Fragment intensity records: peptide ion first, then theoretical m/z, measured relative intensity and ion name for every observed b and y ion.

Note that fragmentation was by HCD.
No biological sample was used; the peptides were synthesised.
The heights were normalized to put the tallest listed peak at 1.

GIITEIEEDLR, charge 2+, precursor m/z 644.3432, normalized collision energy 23
1. [171.113,0.240] <b2>
2. [175.119,0.070] <y1>
3. [284.197,0.450] <b3>
4. [288.203,0.150] <y2>
5. [385.245,0.290] <b4>
6. [403.230,0.100] <y3>
7. [452.225,0.020] <y7^2+>
8. [502.748,0.200] <y8^2+>
9. [514.287,0.260] <b5>
10. [532.273,0.200] <y4>
11. [559.290,0.720] <y9^2+>
12. [627.371,0.170] <b6>
13. [661.315,0.550] <y5>
14. [756.414,0.060] <b7>
15. [774.399,0.720] <y6>
16. [885.456,0.050] <b8>
17. [903.442,0.480] <y7>
18. [1000.483,0.040] <b9>
19. [1004.490,1.000] <y8>
20. [1113.567,0.020] <b10>
21. [1117.573,0.200] <y9>

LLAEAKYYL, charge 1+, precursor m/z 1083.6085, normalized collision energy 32
1. [227.175,0.410] <b2>
2. [295.165,0.030] <y2>
3. [298.213,0.370] <b3>
4. [427.255,0.440] <b4>
5. [458.229,0.020] <y3>
6. [498.292,0.360] <b5>
7. [586.324,0.370] <y4>
8. [626.387,0.230] <b6>
9. [657.361,0.170] <y5>
10. [786.403,0.050] <y6>
11. [789.451,1.000] <b7>
12. [857.440,0.030] <y7>
13. [952.514,0.370] <b8>
14. [970.524,0.030] <y8>

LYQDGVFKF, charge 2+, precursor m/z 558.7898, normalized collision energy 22
1. [166.086,0.170] <y1>
2. [277.155,0.440] <b2>
3. [294.181,0.150] <y2>
4. [405.213,0.130] <b3>
5. [420.716,0.160] <y7^2+>
6. [441.250,0.150] <y3>
7. [476.250,0.100] <b8^2+>
8. [502.248,0.130] <y8^2+>
9. [520.240,0.060] <b4>
10. [540.318,0.030] <y4>
11. [577.262,0.020] <b5>
12. [597.340,0.130] <y5>
13. [676.330,0.140] <b6>
14. [712.366,0.330] <y6>
15. [823.398,0.350] <b7>
16. [840.425,1.000] <y7>
17. [951.493,0.110] <b8>
18. [1003.488,0.250] <y8>

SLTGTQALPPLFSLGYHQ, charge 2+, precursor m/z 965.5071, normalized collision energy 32
1. [147.076,0.010] <y1>
2. [201.123,0.050] <b2>
3. [284.135,0.090] <y2>
4. [302.171,0.020] <b3>
5. [359.193,0.020] <b4>
6. [447.199,0.030] <y3>
7. [460.240,0.030] <b5>
8. [504.220,0.090] <y4>
9. [531.274,0.010] <y9^2+>
10. [579.801,0.040] <y10^2+>
11. [588.299,0.020] <b6>
12. [617.304,0.060] <y5>
13. [659.336,0.110] <b7>
14. [704.336,0.100] <y6>
15. [772.420,0.040] <b8>
16. [851.405,0.060] <y7>
17. [964.489,0.040] <y8>
18. [1061.542,0.090] <y9>
19. [1158.594,1.000] <y10>
20. [1271.678,0.080] <y11>
21. [1342.715,0.060] <y12>
22. [1470.774,0.010] <y13>

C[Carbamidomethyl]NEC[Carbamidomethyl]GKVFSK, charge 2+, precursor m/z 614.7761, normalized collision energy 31
1. [147.113,0.520] <y1>
2. [234.145,1.000] <y2>
3. [275.081,0.700] <b2>
4. [381.213,0.940] <y3>
5. [404.123,0.630] <b3>
6. [413.218,0.060] <y7^2+>
7. [477.739,0.060] <y8^2+>
8. [480.282,0.460] <y4>
9. [534.761,0.320] <y9^2+>
10. [564.154,0.170] <b4>
11. [608.377,0.100] <y5>
12. [621.176,0.050] <b5>
13. [665.398,0.470] <y6>
14. [749.271,0.140] <b6>
15. [825.429,0.840] <y7>
16. [848.339,0.350] <b7>
17. [954.471,0.870] <y8>
18. [995.407,0.340] <b8>
19. [1068.514,0.200] <y9>
20. [1082.439,0.160] <b9>

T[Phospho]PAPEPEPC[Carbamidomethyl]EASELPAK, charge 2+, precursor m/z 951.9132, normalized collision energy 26
1. [147.113,0.020] <y1>
2. [218.150,0.010] <y2>
3. [279.074,0.070] <b2>
4. [315.203,0.240] <y3>
5. [350.111,0.080] <b3>
6. [428.287,0.050] <y4>
7. [551.266,0.040] <y10^2+>
8. [576.207,0.060] <b5>
9. [644.361,0.030] <y6>
10. [664.314,0.310] <y12^2+>
11. [715.398,0.030] <y7>
12. [777.361,1.000] <y14^2+>
13. [802.302,0.040] <b7>
14. [812.880,0.210] <y15^2+>
15. [844.441,0.010] <y8>
16. [861.406,0.090] <y16^2+>
17. [1101.525,0.220] <y10>
18. [1230.567,0.010] <y11>
19. [1327.620,0.350] <y12>
20. [1553.715,0.240] <y14>
21. [1588.624,0.020] <b14>

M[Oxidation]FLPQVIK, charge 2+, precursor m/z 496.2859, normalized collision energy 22
1. [147.113,0.091] <y1>
2. [260.197,0.068] <y2>
3. [295.111,0.341] <b2>
4. [359.265,0.023] <y3>
5. [408.195,0.477] <b3>
6. [584.377,1.000] <y5>
7. [697.461,0.409] <y6>
8. [732.375,0.068] <b6>
9. [844.529,0.091] <y7>

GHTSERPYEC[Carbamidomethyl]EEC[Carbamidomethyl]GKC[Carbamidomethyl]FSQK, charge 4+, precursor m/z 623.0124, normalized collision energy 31
1. [147.113,0.193] <y1>
2. [195.088,1.000] <b2>
3. [275.171,0.036] <y2>
4. [296.135,0.157] <b3>
5. [334.659,0.024] <b6^2+>
6. [335.155,0.048] <y5^2+>
7. [362.203,0.096] <y3>
8. [383.167,0.012] <b4>
9. [399.202,0.036] <y6^2+>
10. [427.713,0.048] <y7^2+>
11. [464.717,0.012] <b8^2+>
12. [507.728,0.169] <y8^2+>
13. [509.272,0.084] <y4>
14. [512.210,0.024] <b5>
15. [529.239,0.060] <b9^2+>
16. [572.250,0.048] <y9^2+>
17. [609.254,0.205] <b10^2+>
18. [660.926,0.024] <b16^3+>
19. [668.311,0.036] <b6>
20. [669.302,0.253] <y5>
21. [673.775,0.096] <b11^2+>
22. [702.961,0.012] <y16^3+>
23. [709.949,0.012] <b17^3+>
24. [716.786,0.048] <y11^2+>
25. [731.971,0.265] <y17^3+>
26. [738.296,0.133] <b12^2+>
27. [738.959,0.036] <b18^3+>
28. [765.654,0.723] <y18^3+>
29. [781.308,0.024] <y12^2+>
30. [781.646,0.024] <b19^3+>
31. [797.397,0.048] <y6>
32. [818.312,0.024] <b13^2+>
33. [846.823,0.084] <b14^2+>
34. [854.419,0.120] <y7>
35. [910.870,0.012] <b15^2+>
36. [911.366,0.072] <y14^2+>
37. [1014.450,0.096] <y8>
38. [1057.470,0.024] <b9>
39. [1143.492,0.024] <y9>
40. [1475.586,0.012] <b12>

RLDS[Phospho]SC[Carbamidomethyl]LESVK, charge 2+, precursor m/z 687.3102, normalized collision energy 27
1. [147.113,1.000] <y1>
2. [246.181,0.410] <y2>
3. [270.192,0.190] <b2>
4. [333.213,0.990] <y3>
5. [385.219,0.800] <b3>
6. [462.256,0.280] <y4>
7. [735.371,0.420] <y6>
8. [912.365,0.210] <b7>
9. [1041.407,0.700] <b8>
10. [1128.439,0.320] <b9>